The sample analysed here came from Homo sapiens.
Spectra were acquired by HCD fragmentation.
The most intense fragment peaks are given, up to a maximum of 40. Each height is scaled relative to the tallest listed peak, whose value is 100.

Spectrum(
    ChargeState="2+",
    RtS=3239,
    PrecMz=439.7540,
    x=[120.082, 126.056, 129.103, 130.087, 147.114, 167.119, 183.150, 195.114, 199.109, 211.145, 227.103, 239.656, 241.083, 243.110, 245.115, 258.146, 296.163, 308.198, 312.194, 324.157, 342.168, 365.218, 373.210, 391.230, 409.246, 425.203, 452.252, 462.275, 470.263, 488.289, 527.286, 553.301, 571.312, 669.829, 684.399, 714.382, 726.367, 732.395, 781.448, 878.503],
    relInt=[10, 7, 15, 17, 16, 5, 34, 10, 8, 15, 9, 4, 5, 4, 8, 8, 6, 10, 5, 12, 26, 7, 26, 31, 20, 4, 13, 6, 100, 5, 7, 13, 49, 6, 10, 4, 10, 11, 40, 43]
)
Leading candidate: PPITPPEK (confidence 99%)
Mods: none
Molecular formula: C41H67N9O12
Calculated mass: 877.4909 Da
Matched intensity: 84%
Backbone bonds with an ion: 6 of 7
Protein's organism: Homo sapiens
Matched peaks: 129.103: y1-H2O | 130.087: y1-NH3 | 147.114: y1 | 167.119: a2 | 183.150: int(PI-CO) | 195.114: b2 | 199.109: int(TP) | 211.145: int(PI) | 227.103: int(PE) | 258.146: y2-H2O | 296.163: int(TPP) | 308.198: b3 | 312.194: int(PIT) | 324.157: int(PPE) | 373.210: y3 | 391.230: y7^2+ | 409.246: b4 | 425.203: int(TPPE) | 452.252: y4-H2O | 470.263: y4 | 488.289: b5-H2O | 553.301: y5-H2O | 571.312: y5 | 684.399: y6 | 714.382: b7-H2O | 732.395: b7 | 781.448: y7 | 878.503: p